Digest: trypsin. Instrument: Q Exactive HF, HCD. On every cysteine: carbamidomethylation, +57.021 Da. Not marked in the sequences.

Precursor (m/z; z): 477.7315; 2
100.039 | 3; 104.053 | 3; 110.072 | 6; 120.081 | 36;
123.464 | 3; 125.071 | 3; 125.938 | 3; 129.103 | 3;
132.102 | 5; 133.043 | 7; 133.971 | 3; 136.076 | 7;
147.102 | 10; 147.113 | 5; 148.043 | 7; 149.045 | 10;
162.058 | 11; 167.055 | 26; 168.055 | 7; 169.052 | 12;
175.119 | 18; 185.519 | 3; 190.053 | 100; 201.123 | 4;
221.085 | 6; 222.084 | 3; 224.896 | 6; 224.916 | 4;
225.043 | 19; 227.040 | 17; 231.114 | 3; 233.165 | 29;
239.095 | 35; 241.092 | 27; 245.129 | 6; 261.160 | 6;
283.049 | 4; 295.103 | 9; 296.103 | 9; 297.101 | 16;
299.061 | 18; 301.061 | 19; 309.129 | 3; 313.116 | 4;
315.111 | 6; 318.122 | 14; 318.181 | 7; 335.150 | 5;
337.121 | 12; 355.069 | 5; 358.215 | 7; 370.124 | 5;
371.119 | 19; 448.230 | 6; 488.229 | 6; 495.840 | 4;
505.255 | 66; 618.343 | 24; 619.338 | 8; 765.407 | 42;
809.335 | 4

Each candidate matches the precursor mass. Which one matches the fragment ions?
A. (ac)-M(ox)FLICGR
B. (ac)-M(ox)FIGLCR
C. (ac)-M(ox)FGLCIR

Option B: (ac)-M(ox)FIGLCR. Looking at matched b and y ions, we get 6 for A, 8 for B and 6 for C.

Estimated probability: 99%
Peak identities: y1 175.12, y2 335.15, y3 448.23, y4 505.26, y5 618.34, y6 765.41, b1 190.05, b2 337.12, y2-NH3 318.12, y4-NH3 488.23, a1 162.06, a2 309.13, int(FI-CO) 233.17, int(FI) 261.16, int(FIG) 318.18, Imm-M 104.05, Imm-F 120.08, Imm-C(cam) 133.04